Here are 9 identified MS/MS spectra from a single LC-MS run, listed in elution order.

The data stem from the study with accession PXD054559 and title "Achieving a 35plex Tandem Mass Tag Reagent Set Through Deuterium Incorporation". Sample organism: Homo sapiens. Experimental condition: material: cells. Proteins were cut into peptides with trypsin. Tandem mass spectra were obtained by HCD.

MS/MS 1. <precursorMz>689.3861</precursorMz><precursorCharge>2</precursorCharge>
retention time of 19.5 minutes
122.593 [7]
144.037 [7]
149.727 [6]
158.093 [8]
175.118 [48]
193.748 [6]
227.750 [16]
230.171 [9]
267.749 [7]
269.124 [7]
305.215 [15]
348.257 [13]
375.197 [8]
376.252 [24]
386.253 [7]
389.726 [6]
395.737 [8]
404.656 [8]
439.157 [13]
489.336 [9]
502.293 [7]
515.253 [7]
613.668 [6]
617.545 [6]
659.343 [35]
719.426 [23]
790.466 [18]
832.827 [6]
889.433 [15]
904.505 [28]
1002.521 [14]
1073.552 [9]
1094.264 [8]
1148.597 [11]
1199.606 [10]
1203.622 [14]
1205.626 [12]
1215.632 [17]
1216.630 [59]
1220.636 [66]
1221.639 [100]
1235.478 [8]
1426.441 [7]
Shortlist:
  (tmtpro)-AITEANVAER (0.99)
Bond coverage: 7 of 9
Identified fragments:
ion	m/z
y_1-NH3	158.093
y_1	175.118
cleaved tag	305.215
a_1	348.257
y_3	375.197
b_1	376.252
b_2	489.336
y_6	659.343
b_4	719.426
b_5	790.466
y_8	889.433
b_6	904.505
y_9	1002.521

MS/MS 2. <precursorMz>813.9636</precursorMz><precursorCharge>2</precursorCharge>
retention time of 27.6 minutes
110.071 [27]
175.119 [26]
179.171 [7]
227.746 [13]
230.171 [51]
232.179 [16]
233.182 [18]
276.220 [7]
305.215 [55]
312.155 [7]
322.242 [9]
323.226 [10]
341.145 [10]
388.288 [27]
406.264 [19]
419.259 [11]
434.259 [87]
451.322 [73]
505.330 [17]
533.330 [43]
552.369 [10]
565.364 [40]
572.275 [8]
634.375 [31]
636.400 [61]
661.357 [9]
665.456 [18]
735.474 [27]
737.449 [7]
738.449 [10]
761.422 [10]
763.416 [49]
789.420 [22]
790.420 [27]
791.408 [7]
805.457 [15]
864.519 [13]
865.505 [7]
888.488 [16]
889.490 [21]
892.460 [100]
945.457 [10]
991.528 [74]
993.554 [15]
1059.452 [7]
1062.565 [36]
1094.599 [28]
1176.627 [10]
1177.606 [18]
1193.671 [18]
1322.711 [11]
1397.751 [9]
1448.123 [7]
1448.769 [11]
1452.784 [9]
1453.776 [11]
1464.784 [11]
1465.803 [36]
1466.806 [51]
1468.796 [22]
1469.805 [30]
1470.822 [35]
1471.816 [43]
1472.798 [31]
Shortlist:
  (tmtpro)-EVTEEVANK(tmtpro) (0.99)
Bond coverage: 8 of 8
Identified fragments:
ion	m/z
cleaved tag	305.215
a_1	406.264
b_1	434.259
y_1	451.322
a_2	505.330
b_2	533.330
y_2	565.364
b_3	634.375
y_3	636.400
y_4	735.474
b_4	763.416
parent-NH3^2+	805.457
y_5	864.519
b_5	892.460
b_6	991.528
y_6	993.554
b_7	1062.565
y_7	1094.599
y_8	1193.671

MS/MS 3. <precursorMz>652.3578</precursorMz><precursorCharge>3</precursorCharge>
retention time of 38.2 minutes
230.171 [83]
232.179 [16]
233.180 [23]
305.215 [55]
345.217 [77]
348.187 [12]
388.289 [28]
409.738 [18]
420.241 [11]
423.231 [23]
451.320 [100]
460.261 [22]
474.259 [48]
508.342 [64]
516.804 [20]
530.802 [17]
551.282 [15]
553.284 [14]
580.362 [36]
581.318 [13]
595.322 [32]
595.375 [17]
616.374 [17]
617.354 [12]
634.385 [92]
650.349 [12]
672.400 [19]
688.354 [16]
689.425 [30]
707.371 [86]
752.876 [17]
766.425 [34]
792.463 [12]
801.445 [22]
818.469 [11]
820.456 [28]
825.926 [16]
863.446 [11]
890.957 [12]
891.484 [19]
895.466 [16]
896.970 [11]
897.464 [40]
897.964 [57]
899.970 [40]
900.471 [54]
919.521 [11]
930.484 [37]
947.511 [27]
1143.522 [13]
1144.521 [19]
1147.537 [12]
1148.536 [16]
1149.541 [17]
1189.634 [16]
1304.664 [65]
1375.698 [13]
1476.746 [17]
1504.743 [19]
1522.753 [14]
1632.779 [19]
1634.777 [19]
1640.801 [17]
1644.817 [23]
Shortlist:
  (tmtpro)-RLDEELEDAEK(tmtpro) (0.99)
Bond coverage: 8 of 10
Identified fragments:
ion	m/z
cleaved tag	305.215
b_3^2+	345.217
b_4^2+	409.738
y_1	451.320
b_5^2+	474.259
b_6^2+	530.802
y_2	580.362
b_7^2+	595.322
b_3-NH3	672.400
b_9^2+	688.354
b_3	689.425
b_10^2+	752.876
y_4	766.425
b_4-NH3	801.445
b_4	818.469
y_5	895.466
a_5	919.521
b_5-NH3	930.484
b_5	947.511
b_7	1189.634
b_8	1304.664
b_9	1375.698
y_10-H2O	1476.746
b_10	1504.743

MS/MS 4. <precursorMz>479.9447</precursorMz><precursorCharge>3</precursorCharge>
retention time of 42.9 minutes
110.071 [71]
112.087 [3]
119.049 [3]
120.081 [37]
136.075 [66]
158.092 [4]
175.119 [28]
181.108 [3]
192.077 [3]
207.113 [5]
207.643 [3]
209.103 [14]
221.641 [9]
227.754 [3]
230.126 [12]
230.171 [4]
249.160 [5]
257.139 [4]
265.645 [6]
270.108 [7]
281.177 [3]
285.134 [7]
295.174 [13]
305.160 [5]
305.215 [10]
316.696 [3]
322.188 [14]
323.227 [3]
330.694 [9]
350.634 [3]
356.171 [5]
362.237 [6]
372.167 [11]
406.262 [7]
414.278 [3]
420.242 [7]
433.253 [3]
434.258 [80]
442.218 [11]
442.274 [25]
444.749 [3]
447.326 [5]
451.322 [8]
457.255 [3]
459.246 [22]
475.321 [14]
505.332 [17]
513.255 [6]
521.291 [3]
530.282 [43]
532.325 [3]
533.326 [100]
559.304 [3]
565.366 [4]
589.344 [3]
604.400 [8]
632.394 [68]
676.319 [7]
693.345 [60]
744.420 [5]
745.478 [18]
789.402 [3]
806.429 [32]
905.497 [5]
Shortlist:
  (tmtpro)-EVVLYAHFR (0.99)
Bond coverage: 8 of 8
Identified fragments:
ion	m/z
imm(H)	110.071
imm(R-NH3)	112.087
imm(F)	120.081
imm(Y)	136.075
y_1-NH3	158.092
y_1	175.119
int. AH-CO	181.108
int. AH	209.103
y_3^2+	230.126
int. HF-CO	257.139
y_4^2+	265.645
int. HF	285.134
y_2-NH3	305.160
cleaved tag	305.215
y_2	322.188
int. AHF	356.171
int. YAH	372.167
a_1	406.262
b_1	434.258
y_3-NH3	442.218
y_3	459.246
a_2	505.332
y_4-NH3	513.255
y_4	530.282
b_2	533.326
a_3	604.400
b_3	632.394
y_5-NH3	676.319
y_5	693.345
b_4	745.478
y_6-NH3	789.402
y_6	806.429
y_7	905.497

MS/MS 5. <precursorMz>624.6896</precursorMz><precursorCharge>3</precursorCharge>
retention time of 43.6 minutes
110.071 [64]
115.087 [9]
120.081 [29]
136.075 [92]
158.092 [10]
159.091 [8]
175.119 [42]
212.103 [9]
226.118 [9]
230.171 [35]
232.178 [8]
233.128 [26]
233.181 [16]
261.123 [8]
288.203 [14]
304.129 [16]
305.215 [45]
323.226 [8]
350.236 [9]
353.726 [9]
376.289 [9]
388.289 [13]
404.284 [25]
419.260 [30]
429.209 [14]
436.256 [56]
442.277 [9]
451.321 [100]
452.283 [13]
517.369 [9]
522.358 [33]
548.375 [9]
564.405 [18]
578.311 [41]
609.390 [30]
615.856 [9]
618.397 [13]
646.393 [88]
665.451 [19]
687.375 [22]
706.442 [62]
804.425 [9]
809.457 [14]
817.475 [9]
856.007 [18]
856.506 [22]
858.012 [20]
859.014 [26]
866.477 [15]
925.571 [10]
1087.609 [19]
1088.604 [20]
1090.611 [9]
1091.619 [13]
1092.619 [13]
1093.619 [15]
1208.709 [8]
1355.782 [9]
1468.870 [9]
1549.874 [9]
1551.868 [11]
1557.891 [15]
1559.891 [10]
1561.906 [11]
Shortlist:
  (tmtpro)-MPIYGTAQPSAK(tmtpro) (0.99)
Bond coverage: 8 of 11
Identified fragments:
ion	m/z
imm(Y)	136.075
cleaved tag	305.215
y_4^2+	353.726
b_1	436.256
y_1	451.321
y_2	522.358
y_3	609.390
a_3	618.397
b_3	646.393
y_4	706.442
b_4	809.457
y_5-NH3	817.475
b_5	866.477

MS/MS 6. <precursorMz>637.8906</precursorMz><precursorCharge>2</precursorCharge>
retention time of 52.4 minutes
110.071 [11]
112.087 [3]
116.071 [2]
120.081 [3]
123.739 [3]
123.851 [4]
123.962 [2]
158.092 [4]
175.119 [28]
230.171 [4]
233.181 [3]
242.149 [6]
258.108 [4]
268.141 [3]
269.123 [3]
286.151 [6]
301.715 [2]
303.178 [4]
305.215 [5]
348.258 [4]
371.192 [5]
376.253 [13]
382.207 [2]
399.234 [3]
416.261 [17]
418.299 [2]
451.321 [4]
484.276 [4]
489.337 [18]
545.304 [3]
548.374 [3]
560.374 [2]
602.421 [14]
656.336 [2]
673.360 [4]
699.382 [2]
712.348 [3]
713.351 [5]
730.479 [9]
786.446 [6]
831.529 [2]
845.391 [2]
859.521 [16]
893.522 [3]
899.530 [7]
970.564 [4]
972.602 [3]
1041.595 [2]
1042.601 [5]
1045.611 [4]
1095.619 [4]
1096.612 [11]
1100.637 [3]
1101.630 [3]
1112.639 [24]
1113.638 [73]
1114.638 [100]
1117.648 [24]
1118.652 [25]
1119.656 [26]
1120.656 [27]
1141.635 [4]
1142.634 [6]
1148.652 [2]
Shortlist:
  (tmtpro)-ALLQELQR (0.99)
Bond coverage: 7 of 7
Identified fragments:
ion	m/z
imm(R-NH3)	112.087
y_1-NH3	158.092
y_1	175.119
y_2-NH3	286.151
y_2	303.178
cleaved tag	305.215
a_1	348.258
int. LQE	371.192
b_1	376.253
y_3-NH3	399.234
y_3	416.261
int. LLQE	484.276
b_2	489.337
y_4	545.304
b_3	602.421
y_5-NH3	656.336
y_5	673.360
b_4	730.479
y_6	786.446
a_5	831.529
b_5	859.521
y_7	899.530
b_6	972.602

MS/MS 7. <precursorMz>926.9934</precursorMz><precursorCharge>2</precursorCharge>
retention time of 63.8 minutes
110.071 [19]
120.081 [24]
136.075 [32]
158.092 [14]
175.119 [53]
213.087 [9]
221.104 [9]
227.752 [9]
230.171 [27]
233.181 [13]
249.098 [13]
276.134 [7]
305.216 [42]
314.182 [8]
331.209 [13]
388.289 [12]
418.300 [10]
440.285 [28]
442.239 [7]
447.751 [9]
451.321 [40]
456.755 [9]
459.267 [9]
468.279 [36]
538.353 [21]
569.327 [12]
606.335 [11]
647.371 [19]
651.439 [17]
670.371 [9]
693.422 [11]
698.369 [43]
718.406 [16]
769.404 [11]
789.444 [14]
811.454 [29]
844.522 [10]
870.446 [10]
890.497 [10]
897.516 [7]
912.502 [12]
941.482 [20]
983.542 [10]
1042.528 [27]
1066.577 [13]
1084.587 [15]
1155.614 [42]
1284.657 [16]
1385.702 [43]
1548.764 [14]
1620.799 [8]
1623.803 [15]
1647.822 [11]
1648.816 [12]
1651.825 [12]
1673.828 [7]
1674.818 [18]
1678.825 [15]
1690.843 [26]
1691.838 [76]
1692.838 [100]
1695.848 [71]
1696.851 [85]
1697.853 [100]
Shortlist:
  (tmtpro)-YTEITATYFQGVR (0.99)
Bond coverage: 11 of 12
Identified fragments:
ion	m/z
imm(F)	120.081
imm(Y)	136.075
y_1-NH3	158.092
y_1	175.119
cleaved tag	305.216
y_3-NH3	314.182
y_3	331.209
a_1	440.285
y_4-NH3	442.239
y_4	459.267
b_1	468.279
b_2	569.327
y_5	606.335
a_3	670.371
b_3	698.369
y_6	769.404
b_4	811.454
y_7	870.446
b_5	912.502
y_8	941.482
b_6	983.542
y_9	1042.528
b_7-H2O	1066.577
b_7	1084.587
y_10	1155.614
y_11	1284.657
y_12	1385.702

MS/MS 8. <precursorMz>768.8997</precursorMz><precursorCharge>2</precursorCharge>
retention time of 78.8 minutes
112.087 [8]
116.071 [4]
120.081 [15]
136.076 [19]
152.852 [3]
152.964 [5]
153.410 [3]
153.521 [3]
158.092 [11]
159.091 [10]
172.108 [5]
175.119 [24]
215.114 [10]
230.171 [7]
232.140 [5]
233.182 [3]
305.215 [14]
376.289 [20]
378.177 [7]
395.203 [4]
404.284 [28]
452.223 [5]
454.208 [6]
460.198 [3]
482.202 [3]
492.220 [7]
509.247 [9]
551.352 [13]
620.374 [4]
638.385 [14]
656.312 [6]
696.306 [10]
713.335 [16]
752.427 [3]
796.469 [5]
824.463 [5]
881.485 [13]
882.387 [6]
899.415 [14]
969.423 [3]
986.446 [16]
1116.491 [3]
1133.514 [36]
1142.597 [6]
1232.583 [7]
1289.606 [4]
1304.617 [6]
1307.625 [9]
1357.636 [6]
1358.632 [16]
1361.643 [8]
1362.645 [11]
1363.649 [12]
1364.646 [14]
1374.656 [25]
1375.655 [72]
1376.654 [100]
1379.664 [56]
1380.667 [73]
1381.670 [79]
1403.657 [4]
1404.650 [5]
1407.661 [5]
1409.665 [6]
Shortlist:
  (tmtpro)-VFSWGFGGYGR (0.99)
Bond coverage: 10 of 10
Identified fragments:
ion	m/z
imm(R-NH3)	112.087
imm(F)	120.081
imm(Y)	136.076
y_1-NH3	158.092
imm(W)	159.091
y_1	175.119
y_2-NH3	215.114
y_2	232.140
cleaved tag	305.215
a_1	376.289
y_3-NH3	378.177
y_3	395.203
b_1	404.284
y_4	452.223
y_5-NH3	492.220
y_5	509.247
b_2	551.352
b_3-H2O	620.374
b_3	638.385
y_6	656.312
y_7-NH3	696.306
y_7	713.335
a_4	796.469
b_4	824.463
b_5	881.485
y_8-NH3	882.387
y_8	899.415
y_9-NH3	969.423
y_9	986.446
y_10-NH3	1116.491
y_10	1133.514
b_8	1142.597

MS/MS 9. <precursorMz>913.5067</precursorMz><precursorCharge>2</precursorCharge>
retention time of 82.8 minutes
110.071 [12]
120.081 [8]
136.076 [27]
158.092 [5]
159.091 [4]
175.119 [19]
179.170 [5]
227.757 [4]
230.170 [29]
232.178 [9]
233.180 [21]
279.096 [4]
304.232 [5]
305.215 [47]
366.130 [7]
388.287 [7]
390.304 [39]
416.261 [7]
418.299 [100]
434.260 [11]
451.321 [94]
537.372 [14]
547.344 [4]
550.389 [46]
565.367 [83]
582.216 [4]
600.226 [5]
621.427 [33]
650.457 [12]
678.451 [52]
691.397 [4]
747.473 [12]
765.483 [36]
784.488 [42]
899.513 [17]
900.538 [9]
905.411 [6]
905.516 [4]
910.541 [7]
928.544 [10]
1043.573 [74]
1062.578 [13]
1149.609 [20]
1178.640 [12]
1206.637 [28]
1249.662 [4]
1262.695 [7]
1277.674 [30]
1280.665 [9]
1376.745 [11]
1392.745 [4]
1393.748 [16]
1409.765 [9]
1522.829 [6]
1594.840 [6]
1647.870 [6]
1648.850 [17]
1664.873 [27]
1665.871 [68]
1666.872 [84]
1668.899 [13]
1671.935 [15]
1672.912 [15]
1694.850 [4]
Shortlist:
  (tmtpro)-ELGSLNSYLEQLR (0.90)
Bond coverage: 5 of 12
Identified fragments:
ion	m/z
imm(Y)	136.076
y_1-NH3	158.092
y_1	175.119
cleaved tag	305.215
y_3	416.261
b_1	434.260
b_2	547.344
b_4	691.397
y_12	1392.745